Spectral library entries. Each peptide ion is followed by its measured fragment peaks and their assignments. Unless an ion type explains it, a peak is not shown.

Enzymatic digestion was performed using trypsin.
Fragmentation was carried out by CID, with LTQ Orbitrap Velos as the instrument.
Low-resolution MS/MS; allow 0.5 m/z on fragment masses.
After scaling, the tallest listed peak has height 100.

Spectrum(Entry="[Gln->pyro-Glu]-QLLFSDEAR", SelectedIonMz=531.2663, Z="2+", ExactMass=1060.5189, mz=[175.12, 246.06, 310.20, 338.18, 362.67, 375.14, 419.16, 457.14, 485.22, 490.22, 522.19, 554.29, 559.20, 572.24, 577.24, 687.39, 706.21, 724.35, 816.33, 887.35], intensity=[2, 3, 3, 14, 3, 4, 13, 13, 48, 14, 54, 4, 5, 11, 100, 3, 4, 33, 4, 7], ann=["y1+", "y2+", "a3+", "b3+", "y6++", "y3+", "y7++", "a4+", "b4+", "y4+", "parent-H2O++", "b5-H2O+", "y5-H2O+", "b5+", "y5+", "b6+", "y6-H2O+", "y6+", "b7+", "b8+"])
Confidence: secure

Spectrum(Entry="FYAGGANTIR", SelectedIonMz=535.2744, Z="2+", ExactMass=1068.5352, mz=[283.11, 311.10, 380.24, 382.15, 383.21, 389.30, 439.14, 461.83, 496.25, 503.30, 526.40, 567.24, 574.35, 631.39, 632.35, 688.42, 689.40, 741.47, 759.44, 760.43, 895.42], intensity=[36, 27, 4, 11, 1, 2, 3, 5, 2, 6, 13, 3, 4, 9, 1, 34, 6, 1, 100, 21, 1], ann=["a2+", "b2+", "y8++", "b3+", "b3+ isotope", "y3+", "b4+", "y9++", "b5+", "y4+", "parent-H2O++", "b6+", "y5+", "y6+", "y6+ isotope", "y7+", "y7+ isotope", "y8-H2O+", "y8+", "y8+ isotope", "b9+"])
Confidence: secure

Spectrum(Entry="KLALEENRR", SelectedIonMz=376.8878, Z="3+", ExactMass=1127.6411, mz=[223.16, 287.62, 371.07, 408.67, 444.42, 500.99, 667.41, 684.42], intensity=[16, 5, 12, 3, 54, 100, 3, 1], ann=["y3++", "y4++", "parent-H2O+++", "y6++", "y7++", "y8++", "b6-NH3+", "b6+"])
Confidence: secure

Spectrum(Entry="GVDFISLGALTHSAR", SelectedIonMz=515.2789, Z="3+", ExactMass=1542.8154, mz=[272.09, 391.10, 406.69, 506.87, 532.34, 563.51, 637.07, 694.58, 732.37], intensity=[2, 2, 6, 22, 3, 17, 16, 100, 1], ann=["b3+", "a4+", "y8++", "y10++", "b5+", "y11++", "y12++", "y13++", "b7+"])
Confidence: secure